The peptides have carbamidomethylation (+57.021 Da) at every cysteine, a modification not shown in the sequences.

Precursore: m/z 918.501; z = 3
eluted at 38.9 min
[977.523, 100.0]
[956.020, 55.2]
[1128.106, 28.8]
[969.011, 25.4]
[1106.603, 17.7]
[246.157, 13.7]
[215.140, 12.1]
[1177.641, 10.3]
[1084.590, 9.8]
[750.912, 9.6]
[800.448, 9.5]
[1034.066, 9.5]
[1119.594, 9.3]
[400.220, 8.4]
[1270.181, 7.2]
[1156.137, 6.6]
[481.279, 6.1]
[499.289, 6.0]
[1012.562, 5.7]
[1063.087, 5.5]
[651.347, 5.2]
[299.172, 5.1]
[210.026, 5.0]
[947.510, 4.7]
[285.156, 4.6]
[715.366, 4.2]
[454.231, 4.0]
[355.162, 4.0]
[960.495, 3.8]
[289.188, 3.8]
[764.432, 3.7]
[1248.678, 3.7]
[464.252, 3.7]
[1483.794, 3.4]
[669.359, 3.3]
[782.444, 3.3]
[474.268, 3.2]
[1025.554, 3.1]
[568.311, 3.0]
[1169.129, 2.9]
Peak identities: 215.140: b2, 246.157: y2, 285.156: GQV internal, 299.172: IGQ internal, 355.162: PQE internal, 400.220: b4, 454.231: PQEV internal, 474.268: y4, 481.279: b5-H2O, 499.289: b5, 568.311: b6-H2O, 669.359: b7-H2O, 750.912: y13^2, 782.444: b8-H2O, 800.448: b8, 969.011: y17-NH3^2, 977.523: y17^2, 1034.066: y18^2, 1084.590: y19^2, 1119.594: y20-NH3^2, 1128.106: y20^2, 1169.129: y21-NH3^2, 1177.641: y21^2, 1270.181: y23^2, 1483.794: y13-NH3
Rank 1: TIGQVSTIPQEVPATSK[Carbamyl]TRLEVEAR
Probability: 0.30
Measured neutral mass: 2752.481 Da

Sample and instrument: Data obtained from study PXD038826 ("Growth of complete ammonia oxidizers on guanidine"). The sample under study is from Candidatus Nitrospira inopinata. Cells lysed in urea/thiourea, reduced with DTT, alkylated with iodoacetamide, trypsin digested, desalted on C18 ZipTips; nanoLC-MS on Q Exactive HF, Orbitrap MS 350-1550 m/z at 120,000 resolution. enzyme=trypsin. The peptide ions were fragmented by HCD; the mass spectrometer was Q Exactive HF.